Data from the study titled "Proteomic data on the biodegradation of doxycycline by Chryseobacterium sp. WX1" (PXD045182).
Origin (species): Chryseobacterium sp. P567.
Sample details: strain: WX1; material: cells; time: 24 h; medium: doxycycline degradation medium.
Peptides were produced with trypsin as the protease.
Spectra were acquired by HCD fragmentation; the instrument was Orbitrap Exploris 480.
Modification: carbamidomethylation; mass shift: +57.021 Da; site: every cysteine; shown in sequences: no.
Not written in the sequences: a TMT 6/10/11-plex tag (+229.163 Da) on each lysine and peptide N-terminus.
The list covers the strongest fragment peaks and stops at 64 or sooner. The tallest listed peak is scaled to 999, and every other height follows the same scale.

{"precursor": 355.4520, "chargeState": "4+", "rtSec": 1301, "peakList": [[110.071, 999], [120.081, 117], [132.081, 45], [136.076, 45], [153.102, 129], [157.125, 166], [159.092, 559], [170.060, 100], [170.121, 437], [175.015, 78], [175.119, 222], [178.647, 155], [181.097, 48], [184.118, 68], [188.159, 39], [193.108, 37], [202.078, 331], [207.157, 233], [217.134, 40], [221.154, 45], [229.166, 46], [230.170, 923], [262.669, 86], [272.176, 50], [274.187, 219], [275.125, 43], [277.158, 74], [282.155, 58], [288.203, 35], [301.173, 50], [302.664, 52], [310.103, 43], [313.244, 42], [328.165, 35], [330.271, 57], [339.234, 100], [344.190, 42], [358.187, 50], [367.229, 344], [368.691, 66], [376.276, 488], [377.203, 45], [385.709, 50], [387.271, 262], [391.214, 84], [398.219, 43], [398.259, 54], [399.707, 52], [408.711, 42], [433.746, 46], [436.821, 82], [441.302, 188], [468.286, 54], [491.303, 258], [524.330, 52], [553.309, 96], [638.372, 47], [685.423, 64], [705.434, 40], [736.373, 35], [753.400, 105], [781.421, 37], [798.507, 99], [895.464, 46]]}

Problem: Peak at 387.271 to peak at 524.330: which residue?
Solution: Delta = 137.059; match: histidine (H) (residue mass 137.059).

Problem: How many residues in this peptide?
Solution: Length: 9 residues.

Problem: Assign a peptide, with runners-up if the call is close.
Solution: HWIDNHLVR (99%)

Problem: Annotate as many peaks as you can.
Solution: [(110.071, "imm. H"), (159.092, "imm. W"), (175.119, "y1"), (184.118, "b1(2+)"), (230.170, "tag ion"), (262.669, "y4(2+)"), (274.187, "y2"), (277.158, "b2(2+)"), (339.234, "a1"), (367.229, "b1"), (368.691, "y6-NH3(2+)"), (377.203, "y6(2+)"), (387.271, "y3"), (391.214, "b4(2+)"), (433.746, "y7(2+)"), (524.330, "y4"), (553.309, "b2"), (638.372, "y5"), (736.373, "y6-NH3"), (753.400, "y6"), (781.421, "b4"), (895.464, "b5")]

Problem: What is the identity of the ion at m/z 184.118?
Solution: Ion: b1(2+). m/z: 184.118. Corresponds to the first residue (H), charge 2+.

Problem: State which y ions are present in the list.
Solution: y1, y2, y3, y4, y5, y6 and y7.

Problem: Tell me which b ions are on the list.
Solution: b1, b2, b4 and b5.

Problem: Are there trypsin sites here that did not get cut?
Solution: None.